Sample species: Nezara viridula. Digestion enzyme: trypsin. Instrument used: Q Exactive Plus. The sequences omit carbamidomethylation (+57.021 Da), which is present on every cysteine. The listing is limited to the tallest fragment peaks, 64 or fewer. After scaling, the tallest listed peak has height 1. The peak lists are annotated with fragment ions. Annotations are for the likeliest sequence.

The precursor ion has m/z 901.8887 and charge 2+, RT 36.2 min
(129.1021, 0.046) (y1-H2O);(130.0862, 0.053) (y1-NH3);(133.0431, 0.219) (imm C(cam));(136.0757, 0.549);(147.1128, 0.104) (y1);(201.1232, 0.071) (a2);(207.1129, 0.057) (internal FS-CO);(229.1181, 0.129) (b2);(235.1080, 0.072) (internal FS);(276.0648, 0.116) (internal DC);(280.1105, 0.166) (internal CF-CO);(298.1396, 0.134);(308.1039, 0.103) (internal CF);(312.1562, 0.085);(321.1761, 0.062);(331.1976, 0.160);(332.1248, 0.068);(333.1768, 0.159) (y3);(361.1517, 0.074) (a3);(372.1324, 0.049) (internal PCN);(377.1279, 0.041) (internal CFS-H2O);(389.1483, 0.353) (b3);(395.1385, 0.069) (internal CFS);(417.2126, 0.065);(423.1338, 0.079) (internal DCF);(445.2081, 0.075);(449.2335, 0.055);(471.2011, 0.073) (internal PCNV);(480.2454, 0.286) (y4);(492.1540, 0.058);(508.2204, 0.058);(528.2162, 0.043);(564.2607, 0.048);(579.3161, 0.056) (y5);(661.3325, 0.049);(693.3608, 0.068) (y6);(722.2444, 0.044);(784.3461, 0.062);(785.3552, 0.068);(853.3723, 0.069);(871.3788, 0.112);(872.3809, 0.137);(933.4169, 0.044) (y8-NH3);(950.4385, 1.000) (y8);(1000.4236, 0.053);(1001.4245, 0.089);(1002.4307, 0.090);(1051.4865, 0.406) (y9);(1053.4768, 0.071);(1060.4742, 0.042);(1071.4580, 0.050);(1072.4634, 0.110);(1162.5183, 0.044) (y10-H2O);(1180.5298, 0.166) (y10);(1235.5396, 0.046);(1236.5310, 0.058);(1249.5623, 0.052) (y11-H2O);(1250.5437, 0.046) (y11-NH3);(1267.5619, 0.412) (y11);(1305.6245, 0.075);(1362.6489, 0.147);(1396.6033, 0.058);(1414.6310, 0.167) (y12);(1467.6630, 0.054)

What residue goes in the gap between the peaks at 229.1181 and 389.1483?
Measured gap 160.0302 versus residue mass 160.0306: a match to cysteine (C) with carbamidomethylation.

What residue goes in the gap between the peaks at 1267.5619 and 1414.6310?
The gap is 147.0691, which matches phenylalanine (F), residue mass 147.0684.

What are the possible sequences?
IDCFSETPCNVFGEK
Est. probability: 99%

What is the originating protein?
Nucleolar protein 56 (NEZAVI_LOCUS13215, A0A9P0HMM5), residues 356 to 370.